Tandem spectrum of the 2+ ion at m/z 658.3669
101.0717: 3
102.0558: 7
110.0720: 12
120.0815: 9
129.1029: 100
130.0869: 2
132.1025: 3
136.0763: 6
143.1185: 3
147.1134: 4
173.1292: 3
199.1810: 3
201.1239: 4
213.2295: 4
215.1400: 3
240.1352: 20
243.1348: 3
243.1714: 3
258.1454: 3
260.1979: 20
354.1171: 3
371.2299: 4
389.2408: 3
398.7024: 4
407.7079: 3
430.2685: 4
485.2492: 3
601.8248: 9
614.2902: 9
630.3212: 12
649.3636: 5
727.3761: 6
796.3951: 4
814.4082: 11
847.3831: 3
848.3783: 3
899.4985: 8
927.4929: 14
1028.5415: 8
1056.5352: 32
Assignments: [(132.1025, "y1 +L"), (260.1979, "y2 +K"), (389.2408, "y3 +E"), (485.2492, "b4"), (614.2902, "b5 +E"), (727.3761, "b6 +L"), (814.4082, "b7 +S"), (407.7079, "b7^2"), (927.4929, "b8 +L"), (1056.5352, "b9 +E"), (243.1714, "y2-17"), (371.2299, "y3-18"), (796.3951, "b7-18"), (398.7024, "b7-18^2"), (899.4985, "a8"), (1028.5415, "a9"), (649.3636, "precursor-18^2"), (101.0717, "imm Q"), (102.0558, "imm E")]
ID: REAQELSLEKL
Estimated confidence: 99%
Theoretical neutral mass: 1314.7143 Da
Explained intensity: 41%
Observed mass: 1314.719 Da

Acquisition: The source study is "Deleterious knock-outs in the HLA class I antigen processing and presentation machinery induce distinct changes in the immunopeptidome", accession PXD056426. Sample organism: Homo sapiens. Experimental condition: strain: HAP1; material: cultured cells; extract: HLA class I immunopeptides (W6/32 immunoprecipitation). No digest: the peptides were measured without adding a protease. The mass spectrometer used was Q Exactive HF, with HCD as the fragmentation method.